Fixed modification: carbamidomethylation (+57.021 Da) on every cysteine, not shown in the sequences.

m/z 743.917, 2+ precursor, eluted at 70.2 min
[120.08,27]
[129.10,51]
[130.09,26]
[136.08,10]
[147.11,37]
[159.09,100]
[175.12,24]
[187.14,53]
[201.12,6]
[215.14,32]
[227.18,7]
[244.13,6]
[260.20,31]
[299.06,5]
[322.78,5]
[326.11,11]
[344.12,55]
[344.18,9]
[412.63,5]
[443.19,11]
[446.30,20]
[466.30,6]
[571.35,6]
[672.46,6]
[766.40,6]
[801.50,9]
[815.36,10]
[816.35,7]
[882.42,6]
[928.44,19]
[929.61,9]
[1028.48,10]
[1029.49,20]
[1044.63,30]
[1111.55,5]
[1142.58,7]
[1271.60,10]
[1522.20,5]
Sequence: [Formyl]-EWVDKEIISVIK - 0.85
Elemental formula: C69H111N15O21 | Calculated monoisotopic mass: 1485.8079 Da | Matched intensity: 64% | Bond coverage: 9 of 11 | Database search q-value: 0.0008 | Protein: leucine--tRNA ligase (SMACR_08166, A0A8S8ZKG9) | Taxon: Sordaria macrospora | Observed mass: 1485.819 Da
Assigned peaks: imm(W) (159.09), b2 (344.12), y1-H2O (129.10), y1 (147.11), y2 (260.20), y9 (1044.63), y1-NH3 (130.09), y4 (446.30), b7 (928.44), b2-H2O (326.11), b3 (443.19), b6 (815.36), y7 (801.50), y8 (929.61), internal II (227.18), y6 (672.46), internal DK (244.13), internal IS (201.12), b9-NH3 (1111.55)

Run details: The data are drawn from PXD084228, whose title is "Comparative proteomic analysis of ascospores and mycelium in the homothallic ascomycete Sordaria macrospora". Biological source: Sordaria macrospora. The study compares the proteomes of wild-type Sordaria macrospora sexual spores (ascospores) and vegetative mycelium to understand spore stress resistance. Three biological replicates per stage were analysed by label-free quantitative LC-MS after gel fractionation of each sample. Conditions of this sample: genotype: wild type; medium: SWG medium. Digested with trypsin. Which instrument and fragmentation? Q Exactive HF and HCD.